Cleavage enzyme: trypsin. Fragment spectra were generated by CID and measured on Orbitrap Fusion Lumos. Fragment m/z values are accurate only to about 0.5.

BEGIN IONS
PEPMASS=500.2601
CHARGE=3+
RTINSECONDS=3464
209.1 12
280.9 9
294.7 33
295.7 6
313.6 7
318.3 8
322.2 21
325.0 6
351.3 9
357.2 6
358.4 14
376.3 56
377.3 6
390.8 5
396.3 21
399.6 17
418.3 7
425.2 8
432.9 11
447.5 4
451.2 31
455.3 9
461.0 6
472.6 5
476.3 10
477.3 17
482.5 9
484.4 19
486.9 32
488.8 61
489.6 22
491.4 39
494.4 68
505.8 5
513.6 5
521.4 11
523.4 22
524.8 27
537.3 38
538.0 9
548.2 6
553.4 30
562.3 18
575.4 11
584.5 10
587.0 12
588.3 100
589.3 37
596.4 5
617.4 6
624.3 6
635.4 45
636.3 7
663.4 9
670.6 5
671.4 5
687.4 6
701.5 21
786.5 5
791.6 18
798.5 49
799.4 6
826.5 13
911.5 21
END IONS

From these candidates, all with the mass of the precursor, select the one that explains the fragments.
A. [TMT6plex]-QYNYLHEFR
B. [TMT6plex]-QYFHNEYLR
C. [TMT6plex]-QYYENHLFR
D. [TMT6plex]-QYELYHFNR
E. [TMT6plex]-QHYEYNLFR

The answer is A, [TMT6plex]-QYNYLHEFR. The b and y ions that match come to 14 for A, 5 for B, 5 for C, 4 for D and 3 for E.

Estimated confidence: secure
Peak identities:
322.2	y2
451.2	y3
588.3	y4
294.7	y4++
701.5	y5
351.3	y5++
432.9	y6++
521.4	b2
635.4	b3
798.5	b4
399.6	b4++
911.5	b5
524.8	b6++
562.3	y8-H2O++
617.4	b3-H2O
390.8	b4-H2O++
494.4	precursor-H2O+++
636.3	b3 M+1
799.4	b4 M+1